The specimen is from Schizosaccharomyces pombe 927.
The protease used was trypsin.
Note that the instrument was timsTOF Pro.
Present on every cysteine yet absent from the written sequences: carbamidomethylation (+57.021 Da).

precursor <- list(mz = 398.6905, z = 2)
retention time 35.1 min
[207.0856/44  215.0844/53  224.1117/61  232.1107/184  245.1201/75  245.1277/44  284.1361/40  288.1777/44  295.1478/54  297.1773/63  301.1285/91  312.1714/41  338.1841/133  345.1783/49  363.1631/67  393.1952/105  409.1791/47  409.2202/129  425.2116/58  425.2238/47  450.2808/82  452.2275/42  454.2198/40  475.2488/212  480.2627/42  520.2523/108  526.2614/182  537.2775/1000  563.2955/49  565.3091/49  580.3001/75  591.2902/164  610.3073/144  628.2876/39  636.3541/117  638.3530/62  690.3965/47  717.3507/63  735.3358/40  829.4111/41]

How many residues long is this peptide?
Residues: 7.

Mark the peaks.
- y3 +FSR, 409.2202
- y4 +A, 480.2627
- y5 +G, 537.2775
- y6 +V, 636.3541
- y2-17, 245.1277
- y5-17, 520.2523
- a2, 232.1107

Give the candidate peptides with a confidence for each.
#1 CVGAFSR (confident)

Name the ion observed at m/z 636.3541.
The ion y6 gives the peak at m/z 636.3541; it corresponds to the last 6 residues (VGAFSR), charge 1+.

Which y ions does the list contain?
y3, y4, y5 and y6.

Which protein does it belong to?
Heat shock protein homolog C338.06c (SPCC338.06c, O74984), residues 92 to 98.